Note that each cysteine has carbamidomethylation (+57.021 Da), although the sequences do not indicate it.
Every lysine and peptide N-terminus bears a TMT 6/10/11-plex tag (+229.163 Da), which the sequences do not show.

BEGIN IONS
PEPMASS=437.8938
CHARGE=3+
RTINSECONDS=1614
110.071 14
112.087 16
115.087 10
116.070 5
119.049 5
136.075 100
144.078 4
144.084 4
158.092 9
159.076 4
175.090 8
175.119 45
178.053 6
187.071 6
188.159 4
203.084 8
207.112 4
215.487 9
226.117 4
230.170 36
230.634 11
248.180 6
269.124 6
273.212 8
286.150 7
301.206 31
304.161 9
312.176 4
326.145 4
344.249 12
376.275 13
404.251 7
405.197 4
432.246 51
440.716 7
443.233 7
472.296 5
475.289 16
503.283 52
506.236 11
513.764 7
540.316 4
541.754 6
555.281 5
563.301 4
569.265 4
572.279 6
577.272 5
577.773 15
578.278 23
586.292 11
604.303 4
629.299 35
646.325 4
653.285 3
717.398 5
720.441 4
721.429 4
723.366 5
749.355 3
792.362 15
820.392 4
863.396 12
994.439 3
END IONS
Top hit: AMAYGERER
ID confidence: high
Alternative assignments: -
PTMs: only the fixed ones
Molecular formula: C52[13C]4H91N16[15N]O17S
Mass error: -0.6 ppm
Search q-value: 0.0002
Observed mass: 1310.660 Da
Labelled peaks: 112.087: imm R-NH3, 136.075: imm Y, 158.092: y1-NH3+, 159.076: internal GE-CO, 175.090: internal MA-CO, 175.119: y1+, 187.071: internal GE, 203.084: internal MA, 230.170: whole tag, 230.634: y3++, 273.212: a1+, 286.150: y2-H2O+, 301.206: b1+, 304.161: y2+, 404.251: a2+, 405.197: y6++, 432.246: b2+, 440.716: y7++, 443.233: y3-NH3+, 475.289: a3+, 503.283: b3+, 506.236: y8++, 572.279: y4-NH3+, 629.299: y5-NH3+, 646.325: y5+, 723.366: b5+, 792.362: y6-NH3+, 863.396: y7-NH3+, 994.439: y8-NH3+

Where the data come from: The protease used was trypsin.